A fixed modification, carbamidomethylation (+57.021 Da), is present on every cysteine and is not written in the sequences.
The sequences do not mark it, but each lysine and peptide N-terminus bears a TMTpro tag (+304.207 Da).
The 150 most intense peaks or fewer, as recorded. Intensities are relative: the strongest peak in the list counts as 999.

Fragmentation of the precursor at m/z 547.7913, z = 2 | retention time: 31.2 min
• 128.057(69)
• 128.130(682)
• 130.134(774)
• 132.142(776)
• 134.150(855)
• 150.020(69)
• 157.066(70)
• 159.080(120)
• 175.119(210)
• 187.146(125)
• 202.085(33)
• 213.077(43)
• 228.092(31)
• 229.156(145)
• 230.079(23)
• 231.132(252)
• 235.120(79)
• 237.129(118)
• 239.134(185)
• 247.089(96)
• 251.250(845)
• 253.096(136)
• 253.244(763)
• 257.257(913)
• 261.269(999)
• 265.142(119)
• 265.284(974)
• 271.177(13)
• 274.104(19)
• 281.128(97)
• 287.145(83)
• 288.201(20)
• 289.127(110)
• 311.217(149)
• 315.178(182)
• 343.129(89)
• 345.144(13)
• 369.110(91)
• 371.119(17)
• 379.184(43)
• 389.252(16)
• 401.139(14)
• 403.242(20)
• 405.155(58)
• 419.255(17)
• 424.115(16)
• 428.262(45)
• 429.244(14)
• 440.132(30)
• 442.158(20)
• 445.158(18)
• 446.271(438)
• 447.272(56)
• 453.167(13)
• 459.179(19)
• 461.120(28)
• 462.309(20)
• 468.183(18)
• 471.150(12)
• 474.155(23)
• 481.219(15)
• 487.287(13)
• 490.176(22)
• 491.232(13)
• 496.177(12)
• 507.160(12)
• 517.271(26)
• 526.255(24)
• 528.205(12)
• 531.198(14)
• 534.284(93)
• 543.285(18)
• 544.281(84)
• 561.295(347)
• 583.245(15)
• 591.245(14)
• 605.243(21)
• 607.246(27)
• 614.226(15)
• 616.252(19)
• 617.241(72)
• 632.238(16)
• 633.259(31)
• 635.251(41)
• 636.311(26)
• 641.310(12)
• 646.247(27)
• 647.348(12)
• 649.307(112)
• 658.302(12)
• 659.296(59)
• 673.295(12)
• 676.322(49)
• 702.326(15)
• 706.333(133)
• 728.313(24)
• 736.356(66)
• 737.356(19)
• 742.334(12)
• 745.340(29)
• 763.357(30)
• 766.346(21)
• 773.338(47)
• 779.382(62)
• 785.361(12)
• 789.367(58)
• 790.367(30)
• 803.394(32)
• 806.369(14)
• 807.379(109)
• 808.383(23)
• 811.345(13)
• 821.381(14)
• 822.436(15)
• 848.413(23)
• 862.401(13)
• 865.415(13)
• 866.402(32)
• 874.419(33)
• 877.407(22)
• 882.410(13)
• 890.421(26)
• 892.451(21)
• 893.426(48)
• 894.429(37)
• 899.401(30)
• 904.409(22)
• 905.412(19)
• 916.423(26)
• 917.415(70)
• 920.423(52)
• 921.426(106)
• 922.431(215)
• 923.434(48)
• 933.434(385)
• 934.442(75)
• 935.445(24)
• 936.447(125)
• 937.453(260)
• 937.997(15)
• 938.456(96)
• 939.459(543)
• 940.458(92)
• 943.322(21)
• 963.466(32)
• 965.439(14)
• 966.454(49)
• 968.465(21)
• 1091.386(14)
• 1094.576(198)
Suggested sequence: NDDGTIR, 0.90
PTMs: only the fixed ones | Theoretical neutral mass: 1093.5688 Da | Error: -0.7 ppm | Bonds covered: 6 of 6 | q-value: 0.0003 | From protein: Aldo-keto reductase family 1 member A1 (AKR1A1, O70473) | Species: Cricetulus griseus | Precursor neutral mass: 1093.568 Da | Residues whose order the peaks leave open: none
Assigned peaks: reporter ion (128.130), reporter ion (130.134), reporter ion (132.142), reporter ion (134.150), y1 (175.119), y2-NH3 (271.177), y2 (288.201), y3 (389.252), b1 (419.255), y4-H2O (428.262), y4-NH3 (429.244), y4 (446.271), y4 iso1 (447.272), b2 (534.284), y5-H2O (543.285), y5-NH3 (544.281), y5 (561.295), b3 (649.307), y6-H2O (658.302), y6-NH3 (659.296), y6 (676.322), b4 (706.333), a5 (779.382), b5-H2O (789.367), b5-H2O iso1 (790.367), b5 (807.379), b5 iso1 (808.383), p (1094.576)

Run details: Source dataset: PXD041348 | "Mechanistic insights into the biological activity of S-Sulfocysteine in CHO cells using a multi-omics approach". Biological source: Cricetulus griseus. Experimental condition: run type: fraction series; strain: CHO-K1 GS; material: cells; extract: tryptic peptides, high pH reversed-phase fraction; fraction: fraction 1. Enzyme: trypsin. What were the spectra measured on? timsTOF Pro.